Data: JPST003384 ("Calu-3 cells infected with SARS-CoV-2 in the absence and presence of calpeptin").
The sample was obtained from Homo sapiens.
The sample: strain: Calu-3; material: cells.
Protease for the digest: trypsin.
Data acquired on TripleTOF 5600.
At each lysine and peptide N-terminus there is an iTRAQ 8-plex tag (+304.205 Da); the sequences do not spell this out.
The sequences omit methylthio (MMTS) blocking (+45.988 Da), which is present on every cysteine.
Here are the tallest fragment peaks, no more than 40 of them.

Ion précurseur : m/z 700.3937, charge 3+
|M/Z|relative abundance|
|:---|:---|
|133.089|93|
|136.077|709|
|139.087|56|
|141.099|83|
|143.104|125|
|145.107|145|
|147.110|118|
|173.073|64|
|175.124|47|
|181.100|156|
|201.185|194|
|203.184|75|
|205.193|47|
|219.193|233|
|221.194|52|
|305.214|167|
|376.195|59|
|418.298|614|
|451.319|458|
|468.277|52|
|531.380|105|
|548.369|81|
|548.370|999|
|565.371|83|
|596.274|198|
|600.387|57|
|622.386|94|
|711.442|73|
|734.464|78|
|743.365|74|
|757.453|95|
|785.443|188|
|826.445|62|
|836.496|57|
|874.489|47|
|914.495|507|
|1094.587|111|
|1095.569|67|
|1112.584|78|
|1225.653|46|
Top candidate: LFGYEPTIYYPK 99%
Monoisotopic mass: 2098.1600 Da | Precursor mass error: -0.4 ppm | Share of listed intensity explained: 64% | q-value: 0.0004 | Protein: NAD(P)H-hydrate epimerase (NAXE, Q8NCW5) | Protein's organism: Homo sapiens | Measured neutral mass: 2098.159 Da | Order taken from the database: P6-T7
Labelled peaks: y1+ = 451.319; y2+ = 548.370; y3+ = 711.442; y4+ = 874.489; b1+ = 418.298; b2+ = 565.371; b3+ = 622.386; b4+ = 785.443; b5+ = 914.495; b7+ = 1112.584; b8+ = 1225.653; b7-H2O+ = 1094.587; a4+ = 757.453; Imm-Y = 136.077; whole tag = 305.214